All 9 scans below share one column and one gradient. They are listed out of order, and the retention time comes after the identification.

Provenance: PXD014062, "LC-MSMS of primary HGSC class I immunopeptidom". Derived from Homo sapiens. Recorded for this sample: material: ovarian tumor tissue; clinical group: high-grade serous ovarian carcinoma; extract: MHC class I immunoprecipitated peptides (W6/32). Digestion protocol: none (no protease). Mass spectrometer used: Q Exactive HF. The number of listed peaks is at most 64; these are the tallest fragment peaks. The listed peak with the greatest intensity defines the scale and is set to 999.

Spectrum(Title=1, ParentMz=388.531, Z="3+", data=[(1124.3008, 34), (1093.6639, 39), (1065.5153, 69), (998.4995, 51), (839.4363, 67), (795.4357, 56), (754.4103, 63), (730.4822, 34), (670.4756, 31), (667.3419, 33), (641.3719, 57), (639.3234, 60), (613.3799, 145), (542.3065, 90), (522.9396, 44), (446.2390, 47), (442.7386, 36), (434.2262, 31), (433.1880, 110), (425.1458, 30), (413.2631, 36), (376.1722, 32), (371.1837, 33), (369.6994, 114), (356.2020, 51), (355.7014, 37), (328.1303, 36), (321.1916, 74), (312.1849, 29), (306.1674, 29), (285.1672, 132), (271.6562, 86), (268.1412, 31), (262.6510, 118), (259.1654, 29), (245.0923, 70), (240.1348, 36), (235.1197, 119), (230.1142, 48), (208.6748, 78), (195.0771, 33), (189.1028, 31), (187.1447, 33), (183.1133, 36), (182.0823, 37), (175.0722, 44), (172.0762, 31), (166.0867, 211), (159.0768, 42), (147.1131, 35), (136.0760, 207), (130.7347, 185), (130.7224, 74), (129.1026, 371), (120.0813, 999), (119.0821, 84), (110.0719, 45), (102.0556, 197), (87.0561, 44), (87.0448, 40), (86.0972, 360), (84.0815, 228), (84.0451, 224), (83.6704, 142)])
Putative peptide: RQKEVNENF
Chance of being right: 99%
What each peak is: E-H2O immonium 84.0451, K-NH3 immonium 84.0815, N immonium 87.0561, E immonium 102.0556, F immonium 120.0813, y1 166.0867, b4-H2O²⁺ 262.6510, b2-NH3 268.1412, b4²⁺ 271.6562, b2 285.1672, b5-H2O²⁺ 312.1849, b5²⁺ 321.1916, b6-NH3²⁺ 369.6994, b3 413.2631, b7-NH3²⁺ 434.2262, b7²⁺ 442.7386, b4 542.3065, a5 613.3799, b5 641.3719, b8 998.4995
RT: 29.9 min

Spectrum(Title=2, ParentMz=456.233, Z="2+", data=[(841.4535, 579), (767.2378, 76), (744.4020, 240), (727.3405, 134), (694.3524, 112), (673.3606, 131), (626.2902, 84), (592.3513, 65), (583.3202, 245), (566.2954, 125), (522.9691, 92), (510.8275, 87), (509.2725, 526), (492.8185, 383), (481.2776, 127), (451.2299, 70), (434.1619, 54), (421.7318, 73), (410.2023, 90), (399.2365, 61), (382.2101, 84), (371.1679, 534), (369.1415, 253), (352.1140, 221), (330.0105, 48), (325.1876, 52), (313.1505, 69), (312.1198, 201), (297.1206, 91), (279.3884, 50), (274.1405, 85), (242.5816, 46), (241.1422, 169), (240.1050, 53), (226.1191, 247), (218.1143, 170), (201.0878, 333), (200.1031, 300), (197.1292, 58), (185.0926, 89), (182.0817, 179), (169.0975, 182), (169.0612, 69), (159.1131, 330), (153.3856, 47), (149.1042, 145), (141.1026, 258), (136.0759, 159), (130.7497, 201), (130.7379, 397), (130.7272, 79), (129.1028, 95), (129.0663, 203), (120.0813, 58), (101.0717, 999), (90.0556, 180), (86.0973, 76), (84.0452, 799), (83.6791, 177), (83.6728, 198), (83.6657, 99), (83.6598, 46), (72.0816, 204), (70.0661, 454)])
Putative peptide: SPQPVGQQA
Chance of being right: 99%
What each peak is: P immonium 70.0661, V immonium 72.0816, Q-NH3 immonium 84.0452, y1 90.0556, Q immonium 101.0717, b2 185.0926, y2-H2O 200.1031, y2-NH3 201.0878, y2 218.1143, b3 313.1505, a4 382.2101, b4 410.2023, a5 481.2776, b5 509.2725, b6 566.2954, b7 694.3524
RT: 18.3 min

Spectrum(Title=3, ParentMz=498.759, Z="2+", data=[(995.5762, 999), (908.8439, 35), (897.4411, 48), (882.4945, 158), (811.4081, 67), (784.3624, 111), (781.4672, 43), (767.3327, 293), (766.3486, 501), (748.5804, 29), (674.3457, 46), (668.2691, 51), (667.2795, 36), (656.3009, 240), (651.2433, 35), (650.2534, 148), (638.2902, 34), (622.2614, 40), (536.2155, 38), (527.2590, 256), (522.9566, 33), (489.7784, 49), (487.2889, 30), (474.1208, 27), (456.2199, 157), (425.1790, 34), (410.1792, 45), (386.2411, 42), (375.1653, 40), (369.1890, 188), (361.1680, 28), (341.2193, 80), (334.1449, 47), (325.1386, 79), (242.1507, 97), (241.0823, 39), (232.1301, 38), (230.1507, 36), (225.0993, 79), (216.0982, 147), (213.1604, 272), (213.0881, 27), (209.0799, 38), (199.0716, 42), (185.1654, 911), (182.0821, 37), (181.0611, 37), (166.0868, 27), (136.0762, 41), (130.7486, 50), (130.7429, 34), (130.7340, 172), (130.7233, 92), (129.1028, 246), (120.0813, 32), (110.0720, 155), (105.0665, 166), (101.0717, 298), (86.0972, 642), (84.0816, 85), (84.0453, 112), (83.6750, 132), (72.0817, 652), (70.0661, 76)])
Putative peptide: VLQEASHNV
Chance of being right: 99%
What each peak is: V immonium 72.0817, E-H2O immonium 84.0453, L/I immonium 86.0972, Q immonium 101.0717, H immonium 110.0720, a2 185.1654, b2 213.1604, SH internal 225.0993, y2 232.1301, LQ internal 242.1507, b3 341.2193, y3 369.1890, ASHN internal 410.1792, EASH internal 425.1790, y4 456.2199, y5 527.2590, y6-H2O 638.2902, y6 656.3009, y7-H2O 766.3486, y7-NH3 767.3327, y7 784.3624, y8 897.4411
RT: 28.7 min

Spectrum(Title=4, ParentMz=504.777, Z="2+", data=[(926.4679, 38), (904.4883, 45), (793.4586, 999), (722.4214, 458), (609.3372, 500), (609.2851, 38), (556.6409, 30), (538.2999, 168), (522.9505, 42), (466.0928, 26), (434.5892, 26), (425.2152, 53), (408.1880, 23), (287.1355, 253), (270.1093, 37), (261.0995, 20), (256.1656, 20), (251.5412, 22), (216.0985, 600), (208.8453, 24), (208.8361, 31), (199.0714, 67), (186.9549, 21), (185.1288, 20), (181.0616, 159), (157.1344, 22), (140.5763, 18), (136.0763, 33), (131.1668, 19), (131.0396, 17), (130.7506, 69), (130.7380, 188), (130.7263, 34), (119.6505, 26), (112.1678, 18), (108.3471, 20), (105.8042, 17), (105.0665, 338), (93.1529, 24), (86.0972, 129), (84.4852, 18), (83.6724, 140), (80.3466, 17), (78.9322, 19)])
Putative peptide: SQALAIRSY
Chance of being right: 99%
What each peak is: L/I immonium 86.0972, Y immonium 136.0763, AL-CO internal 157.1344, AL internal 185.1288, b2-NH3 199.0714, b2 216.0985, ALA internal 256.1656, b3-NH3 270.1093, b3 287.1355, y3-NH3 408.1880, y3 425.2152, y4 538.2999, y5 609.3372, y6 722.4214, y7 793.4586, y8-NH3 904.4883
RT: 52.1 min

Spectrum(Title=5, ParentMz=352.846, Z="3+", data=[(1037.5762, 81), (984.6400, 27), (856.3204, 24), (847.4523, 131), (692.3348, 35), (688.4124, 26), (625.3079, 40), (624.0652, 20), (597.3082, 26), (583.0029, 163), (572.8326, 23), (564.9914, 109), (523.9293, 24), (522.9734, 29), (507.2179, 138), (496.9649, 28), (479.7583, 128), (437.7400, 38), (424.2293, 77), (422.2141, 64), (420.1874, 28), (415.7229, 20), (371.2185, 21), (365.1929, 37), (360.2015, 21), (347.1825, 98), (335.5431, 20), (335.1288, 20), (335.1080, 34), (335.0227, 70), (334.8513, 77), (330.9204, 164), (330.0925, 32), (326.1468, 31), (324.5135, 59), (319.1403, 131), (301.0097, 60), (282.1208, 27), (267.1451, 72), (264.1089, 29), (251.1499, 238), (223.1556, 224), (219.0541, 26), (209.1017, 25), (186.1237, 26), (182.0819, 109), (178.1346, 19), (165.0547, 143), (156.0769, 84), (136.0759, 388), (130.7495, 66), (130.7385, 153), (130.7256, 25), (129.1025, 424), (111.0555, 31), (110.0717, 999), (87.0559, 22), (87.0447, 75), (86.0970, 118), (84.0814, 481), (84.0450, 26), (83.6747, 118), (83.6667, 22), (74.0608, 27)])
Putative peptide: HLNGKSTHY
Chance of being right: 99%
What each peak is: T immonium 74.0608, K-NH3 immonium 84.0814, L/I immonium 86.0970, N immonium 87.0559, H immonium 110.0717, Y immonium 136.0759, y1 182.0819, GK internal 186.1237, a2 223.1556, b2 251.1499, b5-NH3²⁺ 267.1451, y2 319.1403, STH internal 326.1468, b3-H2O 347.1825, b3 365.1929, y3 420.1874, b4 422.2141, y4 507.2179, y6 692.3348
RT: 12.9 min

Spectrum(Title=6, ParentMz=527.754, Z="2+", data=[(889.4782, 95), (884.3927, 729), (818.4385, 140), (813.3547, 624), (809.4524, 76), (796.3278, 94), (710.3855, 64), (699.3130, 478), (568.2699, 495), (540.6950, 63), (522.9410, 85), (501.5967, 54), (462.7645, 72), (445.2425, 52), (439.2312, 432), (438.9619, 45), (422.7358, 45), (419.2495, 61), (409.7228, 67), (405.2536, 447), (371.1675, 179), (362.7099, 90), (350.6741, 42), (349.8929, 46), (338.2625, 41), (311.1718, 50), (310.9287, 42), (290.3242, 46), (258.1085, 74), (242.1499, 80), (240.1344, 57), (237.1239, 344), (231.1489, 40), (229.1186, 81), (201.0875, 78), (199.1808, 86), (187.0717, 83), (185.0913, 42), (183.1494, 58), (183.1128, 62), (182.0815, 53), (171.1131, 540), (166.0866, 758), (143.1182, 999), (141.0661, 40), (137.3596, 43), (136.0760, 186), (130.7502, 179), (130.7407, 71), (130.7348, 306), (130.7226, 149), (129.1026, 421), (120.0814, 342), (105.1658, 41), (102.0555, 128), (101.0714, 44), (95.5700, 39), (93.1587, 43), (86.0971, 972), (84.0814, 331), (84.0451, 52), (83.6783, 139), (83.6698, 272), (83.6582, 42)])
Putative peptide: GLANMETRY
Chance of being right: 99%
What each peak is: E-H2O immonium 84.0451, L/I immonium 86.0971, E immonium 102.0555, Y immonium 136.0760, a2 143.1182, b2 171.1131, y1 182.0815, b3 242.1499, y3 439.2312, y4 568.2699, y5 699.3130, y6-NH3 796.3278, y6 813.3547, y7 884.3927
RT: 52.7 min

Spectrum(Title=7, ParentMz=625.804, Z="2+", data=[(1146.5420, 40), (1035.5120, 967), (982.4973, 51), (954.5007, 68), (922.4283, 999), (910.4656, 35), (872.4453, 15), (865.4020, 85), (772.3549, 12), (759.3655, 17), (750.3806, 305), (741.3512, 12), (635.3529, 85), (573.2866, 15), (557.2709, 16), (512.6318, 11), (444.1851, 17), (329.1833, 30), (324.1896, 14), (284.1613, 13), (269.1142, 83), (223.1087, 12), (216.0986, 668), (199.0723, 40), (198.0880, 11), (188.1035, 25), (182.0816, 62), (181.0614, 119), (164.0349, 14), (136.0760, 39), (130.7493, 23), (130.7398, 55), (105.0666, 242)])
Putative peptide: SQIGDDRPISY
Chance of being right: 99%
What each peak is: Y immonium 136.0760, y1 182.0816, a2 188.1035, b2-H2O 198.0880, b2-NH3 199.0723, b2 216.0986, y2 269.1142, b3 329.1833, GDDR internal 444.1851, y10-H2O²⁺ 573.2866, y5 635.3529, y6 750.3806, b7 772.3549, y7 865.4020, y8 922.4283, a9 954.5007, b9 982.4973, y9 1035.5120, y10-NH3 1146.5420
RT: 50.2 min

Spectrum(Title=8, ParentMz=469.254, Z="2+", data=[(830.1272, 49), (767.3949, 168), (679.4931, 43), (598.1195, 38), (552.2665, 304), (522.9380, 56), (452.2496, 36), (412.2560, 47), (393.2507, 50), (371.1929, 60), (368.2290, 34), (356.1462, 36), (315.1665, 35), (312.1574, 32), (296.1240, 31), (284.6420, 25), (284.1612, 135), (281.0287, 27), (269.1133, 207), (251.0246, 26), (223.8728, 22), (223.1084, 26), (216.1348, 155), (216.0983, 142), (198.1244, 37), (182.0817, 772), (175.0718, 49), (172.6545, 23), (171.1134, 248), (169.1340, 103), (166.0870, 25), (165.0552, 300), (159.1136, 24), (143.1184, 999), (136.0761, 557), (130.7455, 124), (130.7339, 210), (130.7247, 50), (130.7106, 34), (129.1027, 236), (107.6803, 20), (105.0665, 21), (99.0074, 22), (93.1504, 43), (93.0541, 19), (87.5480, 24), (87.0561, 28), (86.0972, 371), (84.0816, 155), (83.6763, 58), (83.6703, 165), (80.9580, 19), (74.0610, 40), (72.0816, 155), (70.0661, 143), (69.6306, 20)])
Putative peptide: GLSKPVSSY
Chance of being right: 99%
What each peak is: P immonium 70.0661, V immonium 72.0816, K-NH3 immonium 84.0816, L/I immonium 86.0972, Y immonium 136.0761, a2 143.1184, b2 171.1134, SS internal 175.0718, y1 182.0817, SK-H2O internal 198.1244, SK internal 216.1348, y2 269.1133, PVS internal 284.1612, y3 356.1462, b4-H2O 368.2290, PVSS internal 371.1929, SKPV internal 412.2560, y5 552.2665, y7 767.3949
RT: 37.5 min

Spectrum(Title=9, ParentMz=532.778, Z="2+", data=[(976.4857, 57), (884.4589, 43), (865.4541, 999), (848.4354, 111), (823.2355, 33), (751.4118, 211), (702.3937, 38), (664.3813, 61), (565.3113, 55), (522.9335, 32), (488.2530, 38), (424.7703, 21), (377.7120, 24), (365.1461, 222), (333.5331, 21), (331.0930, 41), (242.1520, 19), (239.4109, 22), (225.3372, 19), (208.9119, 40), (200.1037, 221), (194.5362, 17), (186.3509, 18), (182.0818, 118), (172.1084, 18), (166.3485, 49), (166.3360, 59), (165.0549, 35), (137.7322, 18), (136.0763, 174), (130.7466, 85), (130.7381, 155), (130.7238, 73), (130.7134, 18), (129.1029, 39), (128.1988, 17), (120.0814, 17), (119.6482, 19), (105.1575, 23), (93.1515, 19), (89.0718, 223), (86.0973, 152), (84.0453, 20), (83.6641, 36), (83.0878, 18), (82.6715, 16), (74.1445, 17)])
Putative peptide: AQNSVRLNY
Chance of being right: 99%
What each peak is: Q-NH3 immonium 84.0453, L/I immonium 86.0973, Y immonium 136.0763, a2 172.1084, y1 182.0818, b2 200.1037, y8-H2O²⁺ 488.2530, y4 565.3113, y5 664.3813, y6 751.4118, y7-NH3 848.4354, y7 865.4541, y8-NH3 976.4857
RT: 48.2 min